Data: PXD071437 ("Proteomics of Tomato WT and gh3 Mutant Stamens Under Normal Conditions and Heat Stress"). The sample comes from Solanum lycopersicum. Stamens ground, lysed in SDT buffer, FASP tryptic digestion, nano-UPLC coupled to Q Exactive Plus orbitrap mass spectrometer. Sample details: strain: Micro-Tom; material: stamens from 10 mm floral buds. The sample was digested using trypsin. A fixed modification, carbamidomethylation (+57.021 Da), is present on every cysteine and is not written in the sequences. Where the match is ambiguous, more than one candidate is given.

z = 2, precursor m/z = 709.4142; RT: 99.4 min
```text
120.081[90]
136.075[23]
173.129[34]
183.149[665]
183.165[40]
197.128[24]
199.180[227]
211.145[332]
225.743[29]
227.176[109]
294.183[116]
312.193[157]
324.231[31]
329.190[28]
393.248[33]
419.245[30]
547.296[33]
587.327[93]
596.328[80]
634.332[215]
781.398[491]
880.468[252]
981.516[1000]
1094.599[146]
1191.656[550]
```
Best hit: IIPITVFSFAGPR
Estimated confidence: 0.99
Next best: -
Chemical formula: C69H108N16O16
Calculated mass: 1416.8129 Da
Precursor mass error: +0.7 ppm
Bond coverage: 8 of 12
Observed mass: 1416.814 Da
Assignments: 120.081 is F immonium | 183.149 is int IP-CO | 199.180 is a2 | 211.145 is int IP | 227.176 is b2 | 294.183 is int PIT-H2O | 312.193 is int PIT | 324.231 is b3 | 329.190 is y3 | 547.296 is y5 | 587.327 is y11-H2O²⁺ | 596.328 is y11²⁺ | 634.332 is y6 | 781.398 is y7 | 880.468 is y8 | 981.516 is y9 | 1094.599 is y10 | 1191.656 is y11